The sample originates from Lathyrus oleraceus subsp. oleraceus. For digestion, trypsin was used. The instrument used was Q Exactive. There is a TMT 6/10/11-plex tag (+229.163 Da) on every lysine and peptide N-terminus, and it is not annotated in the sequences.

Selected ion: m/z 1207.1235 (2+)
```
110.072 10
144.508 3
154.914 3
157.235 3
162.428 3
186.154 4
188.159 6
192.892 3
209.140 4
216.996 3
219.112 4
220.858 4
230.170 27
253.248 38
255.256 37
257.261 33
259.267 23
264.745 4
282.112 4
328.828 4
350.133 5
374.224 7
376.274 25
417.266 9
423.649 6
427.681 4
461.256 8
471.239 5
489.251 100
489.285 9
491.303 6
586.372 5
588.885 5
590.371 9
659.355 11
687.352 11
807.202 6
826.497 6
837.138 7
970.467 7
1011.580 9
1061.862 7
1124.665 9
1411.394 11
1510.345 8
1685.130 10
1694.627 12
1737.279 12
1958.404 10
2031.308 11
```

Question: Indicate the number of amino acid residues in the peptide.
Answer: Its length is 19 residues.

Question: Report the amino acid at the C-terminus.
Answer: The residue is lysine (K).

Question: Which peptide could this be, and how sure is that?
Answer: GSDPTPGEAM[Oxidation]TIGQHVVDK (confidence 0.99)

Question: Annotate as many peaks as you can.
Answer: 376.274: y1; 491.303: y2; 590.371: y3; 826.497: y5; 1011.580: y7; 1124.665: y8; 374.224: b2; 489.251: b3; 687.352: b5; 970.467: b8; 471.239: b3-H2O; 461.256: a3; 659.355: a5; 110.072: imm(H); 230.170: whole tag